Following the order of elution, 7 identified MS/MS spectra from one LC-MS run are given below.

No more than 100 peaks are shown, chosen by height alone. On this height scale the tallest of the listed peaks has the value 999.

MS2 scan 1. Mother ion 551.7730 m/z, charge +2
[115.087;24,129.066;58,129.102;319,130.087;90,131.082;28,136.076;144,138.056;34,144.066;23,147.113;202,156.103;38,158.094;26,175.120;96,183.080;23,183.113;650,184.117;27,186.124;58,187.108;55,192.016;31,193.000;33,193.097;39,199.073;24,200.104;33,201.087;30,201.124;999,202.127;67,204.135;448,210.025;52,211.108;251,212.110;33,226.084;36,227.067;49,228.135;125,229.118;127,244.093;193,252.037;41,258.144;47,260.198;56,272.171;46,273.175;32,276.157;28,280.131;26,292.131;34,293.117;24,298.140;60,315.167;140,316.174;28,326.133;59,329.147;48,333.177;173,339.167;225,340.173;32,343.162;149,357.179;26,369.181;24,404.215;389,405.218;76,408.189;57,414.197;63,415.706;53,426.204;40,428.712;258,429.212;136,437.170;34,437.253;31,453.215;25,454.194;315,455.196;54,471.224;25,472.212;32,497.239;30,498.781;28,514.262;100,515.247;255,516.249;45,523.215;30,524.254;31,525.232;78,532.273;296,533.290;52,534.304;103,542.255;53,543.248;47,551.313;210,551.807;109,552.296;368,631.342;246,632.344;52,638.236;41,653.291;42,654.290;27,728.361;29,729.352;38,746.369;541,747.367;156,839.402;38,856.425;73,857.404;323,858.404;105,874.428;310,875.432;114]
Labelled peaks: y1 147.113, y2 204.135, y3 333.177, y4 404.215, y5 532.273, y6 631.342, y7 746.369, y8 874.428, b2 229.118, b3 357.179, y1-H2O 129.102, y1-NH3 130.087, y2-H2O 186.124, y2-NH3 187.108, y3-H2O 315.167, y5-H2O 514.262, y5-NH3 515.247, y7-H2O 728.361, y8-H2O 856.425, y8-NH3 857.404, y8-H2O 2+ 428.712, b2-H2O 211.108, b3-H2O 339.167, b4-H2O 454.194, a2 201.124, int(QA) 200.104, int(AE) 201.087, int(VQ) 228.135, int(QD) 244.093, int(QAE) 329.147, int(VQD) 343.162, int(DVQA) 414.197, int(QDVQ) 471.224, a2 isotope 202.127, b2-H2O isotope 212.110, y3-H2O isotope 316.174, b3-H2O isotope 340.173, y4 isotope 405.218, y8-H2O 2+ isotope 429.212, b4-H2O isotope 455.196, y5-NH3 isotope 516.249, y6 isotope 632.344, y7 isotope 747.367, y8-NH3 isotope 858.404, y8 isotope 875.432
Possible sequences:
1. EVQDVQAEGK, almost certain

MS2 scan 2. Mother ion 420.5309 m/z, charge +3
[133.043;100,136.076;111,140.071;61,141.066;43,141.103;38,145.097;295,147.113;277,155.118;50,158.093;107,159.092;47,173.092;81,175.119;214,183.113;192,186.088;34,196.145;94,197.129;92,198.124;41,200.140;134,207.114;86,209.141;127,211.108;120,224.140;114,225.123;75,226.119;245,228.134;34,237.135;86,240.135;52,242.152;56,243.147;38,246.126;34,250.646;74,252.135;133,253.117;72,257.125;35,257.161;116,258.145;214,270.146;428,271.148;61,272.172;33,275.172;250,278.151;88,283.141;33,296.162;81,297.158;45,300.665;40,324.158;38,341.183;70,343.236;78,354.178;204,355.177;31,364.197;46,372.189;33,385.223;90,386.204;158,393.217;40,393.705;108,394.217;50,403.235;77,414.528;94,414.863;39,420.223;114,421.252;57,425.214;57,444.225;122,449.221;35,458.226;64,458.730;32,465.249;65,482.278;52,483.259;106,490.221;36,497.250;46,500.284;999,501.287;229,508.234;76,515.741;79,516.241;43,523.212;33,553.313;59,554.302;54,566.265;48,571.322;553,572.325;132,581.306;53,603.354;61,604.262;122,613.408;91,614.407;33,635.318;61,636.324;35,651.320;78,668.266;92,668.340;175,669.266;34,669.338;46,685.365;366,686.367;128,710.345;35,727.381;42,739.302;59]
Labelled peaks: y1 175.119, y4 444.225, y5 2+ 300.665, y6 2+ 393.705, y7 2+ 458.226, y8 2+ 515.741, y9 2+ 566.265, y1-NH3 158.093, y7-H2O 2+ 449.221, parent-H2O 3+ 414.528, Imm-W 159.092, parent-H2O 3+ isotope 414.863, y7 2+ isotope 458.730, y8 2+ isotope 516.241
Possible sequences:
1. QTDEWRPGDR, highly likely

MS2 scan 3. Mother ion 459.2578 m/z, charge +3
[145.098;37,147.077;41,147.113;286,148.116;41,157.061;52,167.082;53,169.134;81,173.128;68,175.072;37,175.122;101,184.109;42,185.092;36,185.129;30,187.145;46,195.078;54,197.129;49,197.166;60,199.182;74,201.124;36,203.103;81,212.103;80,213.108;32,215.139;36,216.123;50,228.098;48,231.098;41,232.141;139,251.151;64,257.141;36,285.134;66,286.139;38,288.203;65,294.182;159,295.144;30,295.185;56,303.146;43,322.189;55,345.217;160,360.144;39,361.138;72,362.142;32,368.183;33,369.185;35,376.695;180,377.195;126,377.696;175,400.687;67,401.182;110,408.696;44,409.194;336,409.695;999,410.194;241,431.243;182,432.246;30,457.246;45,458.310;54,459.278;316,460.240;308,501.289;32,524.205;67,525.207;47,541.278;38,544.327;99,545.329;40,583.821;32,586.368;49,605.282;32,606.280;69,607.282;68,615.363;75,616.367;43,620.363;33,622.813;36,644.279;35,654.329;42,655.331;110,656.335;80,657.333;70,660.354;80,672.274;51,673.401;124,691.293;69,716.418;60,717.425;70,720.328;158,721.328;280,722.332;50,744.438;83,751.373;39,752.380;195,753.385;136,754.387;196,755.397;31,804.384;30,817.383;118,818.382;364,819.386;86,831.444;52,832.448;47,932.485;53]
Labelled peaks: y1 147.113, y2 294.182, y3 431.243, y3 2+ 216.123, y4 544.327, y5 615.363, y6 716.418, y7 831.444, y8 932.485, b6 660.354, y1 isotope 148.116, y2 isotope 295.185, y3 isotope 432.246, y4 isotope 545.329, y5 isotope 616.367, y7 isotope 832.448
Possible sequences:
1. KITTTDTAIHFK, highly likely

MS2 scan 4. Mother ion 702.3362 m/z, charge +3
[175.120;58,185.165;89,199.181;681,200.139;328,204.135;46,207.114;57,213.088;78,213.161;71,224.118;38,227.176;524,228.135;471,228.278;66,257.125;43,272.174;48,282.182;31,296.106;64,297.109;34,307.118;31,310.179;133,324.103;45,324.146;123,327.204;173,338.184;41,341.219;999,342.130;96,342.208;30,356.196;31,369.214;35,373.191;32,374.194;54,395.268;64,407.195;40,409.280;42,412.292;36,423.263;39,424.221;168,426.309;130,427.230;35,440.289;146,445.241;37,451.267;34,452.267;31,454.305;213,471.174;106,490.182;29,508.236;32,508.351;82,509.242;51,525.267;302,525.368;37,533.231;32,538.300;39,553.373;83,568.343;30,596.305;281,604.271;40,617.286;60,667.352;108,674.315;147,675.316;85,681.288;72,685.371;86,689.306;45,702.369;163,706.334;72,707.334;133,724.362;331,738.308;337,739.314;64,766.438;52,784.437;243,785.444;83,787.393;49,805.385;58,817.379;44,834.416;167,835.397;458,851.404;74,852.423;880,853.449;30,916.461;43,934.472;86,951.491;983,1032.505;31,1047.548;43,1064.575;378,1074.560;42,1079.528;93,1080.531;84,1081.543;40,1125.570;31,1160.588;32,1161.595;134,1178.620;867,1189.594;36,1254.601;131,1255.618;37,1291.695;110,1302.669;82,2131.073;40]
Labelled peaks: y2 204.135, y5 509.242, y7 681.288, y8 738.308, y9 851.404, b3 338.184, b4 451.267, b5 538.300, b6 685.371, b7 784.437, b10 1125.570, b11 1254.601, y5-CH4SO 445.241, y8-CH4SO 674.315, y9-CH4SO 787.393, b6-H2O 667.352, b7-H2O 766.438, y8-CH4SO isotope 675.316, y8 isotope 739.314, b7 isotope 785.444
Possible sequences:
1. TVHLSFVPDEEIGGDTGM(ox)GK, highly likely
Probable second peptide in the scan: ILNLVQQATNYK (2+, m/z 702.90): b2 227.176, y2 310.179, b3 341.219, y3 424.221, b4 454.305, y4 525.267, b5 553.373, y5 596.305, y6 724.362, y7 852.423, y8 951.491, y9 1064.575, y10 1178.620

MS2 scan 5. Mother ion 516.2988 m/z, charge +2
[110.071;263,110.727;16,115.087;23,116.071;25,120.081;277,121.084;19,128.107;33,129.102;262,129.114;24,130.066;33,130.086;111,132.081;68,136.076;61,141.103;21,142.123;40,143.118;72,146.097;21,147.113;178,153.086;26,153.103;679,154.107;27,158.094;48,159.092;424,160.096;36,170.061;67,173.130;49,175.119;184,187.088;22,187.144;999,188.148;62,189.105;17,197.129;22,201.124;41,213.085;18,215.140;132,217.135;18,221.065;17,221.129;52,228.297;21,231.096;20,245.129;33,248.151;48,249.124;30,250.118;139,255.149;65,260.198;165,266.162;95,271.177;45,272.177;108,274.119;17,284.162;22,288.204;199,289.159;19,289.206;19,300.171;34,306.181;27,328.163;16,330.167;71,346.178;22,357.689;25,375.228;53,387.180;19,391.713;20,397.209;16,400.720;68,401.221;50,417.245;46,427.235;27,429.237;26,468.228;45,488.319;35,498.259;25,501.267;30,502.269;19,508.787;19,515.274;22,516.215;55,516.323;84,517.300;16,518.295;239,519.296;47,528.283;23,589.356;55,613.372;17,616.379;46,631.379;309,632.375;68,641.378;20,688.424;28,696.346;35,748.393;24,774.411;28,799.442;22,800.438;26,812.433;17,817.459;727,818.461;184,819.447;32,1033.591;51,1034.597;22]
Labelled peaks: y1 175.119, y2 288.204, y3 417.245, y4 518.295, y5 631.379, y6 817.459, b2 215.140, y1-NH3 158.094, y2-NH3 271.177, y4-NH3 501.267, y5-H2O 613.372, y6-H2O 799.442, y6-NH3 800.438, y6-NH3 2+ 400.720, b2-H2O 197.129, a2 187.144, int(IW-CO) 272.177, int(IW) 300.171, int(WLT) 401.221, Imm-R 129.114, Imm-W 159.092, Imm-W isotope 160.096, a2 isotope 188.148, y2 isotope 289.206, y4-NH3 isotope 502.269, y4 isotope 519.296, y6 isotope 818.461
Possible sequences:
1. TIWLTEIR, almost certain

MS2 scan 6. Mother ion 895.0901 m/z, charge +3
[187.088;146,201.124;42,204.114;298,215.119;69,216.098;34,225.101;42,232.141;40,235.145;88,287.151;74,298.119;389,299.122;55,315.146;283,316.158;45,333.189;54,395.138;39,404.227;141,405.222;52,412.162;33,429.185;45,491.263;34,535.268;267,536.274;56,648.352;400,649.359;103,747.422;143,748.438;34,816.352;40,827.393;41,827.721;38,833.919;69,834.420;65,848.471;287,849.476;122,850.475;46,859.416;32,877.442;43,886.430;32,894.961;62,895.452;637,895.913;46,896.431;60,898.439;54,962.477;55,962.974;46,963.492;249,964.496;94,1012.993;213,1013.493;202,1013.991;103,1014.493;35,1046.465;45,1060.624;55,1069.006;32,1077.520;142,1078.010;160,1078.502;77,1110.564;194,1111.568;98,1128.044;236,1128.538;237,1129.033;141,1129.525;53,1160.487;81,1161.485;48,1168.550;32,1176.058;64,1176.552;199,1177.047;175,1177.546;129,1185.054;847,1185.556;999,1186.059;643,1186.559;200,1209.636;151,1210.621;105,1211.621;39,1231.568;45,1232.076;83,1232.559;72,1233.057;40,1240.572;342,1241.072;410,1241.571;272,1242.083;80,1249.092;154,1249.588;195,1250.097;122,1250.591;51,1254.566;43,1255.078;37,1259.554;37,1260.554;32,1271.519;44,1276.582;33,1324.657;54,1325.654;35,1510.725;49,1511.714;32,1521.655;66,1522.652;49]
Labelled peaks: y2 232.141, y3 333.189, y4 404.227, y5 535.268, y6 648.352, y7 747.422, y8 848.471, y9 963.492, y10 1110.564, y11 1209.636, y12 1324.657, y14 1510.725, y15 2+ 833.919, y16 2+ 898.439, y17 2+ 962.477, y18 2+ 1012.993, y19 2+ 1077.520, y20 2+ 1128.044, y21 2+ 1185.054, y22 2+ 1249.092, b2 315.146, b3 429.185, y21-H2O 2+ 1176.058, y21-NH3 2+ 1176.552, y22-NH3 2+ 1240.572, b2-NH3 298.119, b3-NH3 412.162, a2 287.151, int(TV) 201.124, int(NT) 216.098, b2-NH3 isotope 299.122, y5 isotope 536.274, y6 isotope 649.359, y15 2+ isotope 834.420, y8 isotope 849.476, y8 2nd isotope 850.475, y17 2+ isotope 962.974, y9 isotope 964.496, y18 2+ isotope 1013.493, y18 2+ 2nd isotope 1013.991, y18 2+ 3rd isotope 1014.493, y10 isotope 1111.568, y20 2+ isotope 1128.538, y20 2+ 2nd isotope 1129.033, y21-NH3 2+ isotope 1177.047, y21-NH3 2+ 2nd isotope 1177.546, y21 2+ isotope 1185.556, y21 2+ 2nd isotope 1186.059, y21 2+ 3rd isotope 1186.559, y22-NH3 2+ isotope 1241.072, y22-NH3 2+ 2nd isotope 1241.571, y22-NH3 2+ 3rd isotope 1242.083, y22 2+ isotope 1249.588, y22 2+ 2nd isotope 1250.097, y22 2+ 3rd isotope 1250.591, y12 isotope 1325.654
Possible sequences:
1. WQNTETQERGEDVFDTVLMATGR, almost certain

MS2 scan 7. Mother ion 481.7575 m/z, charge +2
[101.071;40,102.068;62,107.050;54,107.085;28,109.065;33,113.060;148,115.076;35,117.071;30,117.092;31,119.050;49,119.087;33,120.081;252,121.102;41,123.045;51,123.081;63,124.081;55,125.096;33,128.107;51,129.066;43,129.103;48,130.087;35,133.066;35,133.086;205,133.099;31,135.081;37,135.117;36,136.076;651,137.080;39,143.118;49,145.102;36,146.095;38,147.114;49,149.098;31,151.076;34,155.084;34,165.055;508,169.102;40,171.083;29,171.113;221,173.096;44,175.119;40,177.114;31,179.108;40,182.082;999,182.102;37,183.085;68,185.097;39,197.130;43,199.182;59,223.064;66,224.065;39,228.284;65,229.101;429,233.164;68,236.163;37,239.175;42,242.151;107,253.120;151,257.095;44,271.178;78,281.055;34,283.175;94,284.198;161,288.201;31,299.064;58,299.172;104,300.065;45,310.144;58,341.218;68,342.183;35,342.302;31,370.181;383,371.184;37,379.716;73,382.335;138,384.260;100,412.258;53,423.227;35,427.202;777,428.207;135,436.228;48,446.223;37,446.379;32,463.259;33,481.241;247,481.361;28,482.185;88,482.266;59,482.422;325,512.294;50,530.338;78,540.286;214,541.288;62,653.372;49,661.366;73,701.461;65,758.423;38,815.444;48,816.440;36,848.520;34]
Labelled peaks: y1 175.119, y2 288.201, y5 661.366, y6 758.423, y6 2+ 379.716, y7 815.444, y2-NH3 271.178, Imm-F 120.081
Possible sequences:
1. FGPMIEIR, highly likely

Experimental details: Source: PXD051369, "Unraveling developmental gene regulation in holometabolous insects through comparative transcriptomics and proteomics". Origin (species): Bombyx mori. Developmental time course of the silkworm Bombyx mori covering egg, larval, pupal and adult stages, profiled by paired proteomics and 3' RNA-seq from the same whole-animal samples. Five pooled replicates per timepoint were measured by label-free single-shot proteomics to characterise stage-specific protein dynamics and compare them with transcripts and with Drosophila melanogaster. Experimental condition: material: whole animal; time: pupa, day 3 post-pupation; stage: pupa. Enzyme: trypsin. Instrument: Orbitrap Exploris 480; fragmentation: HCD.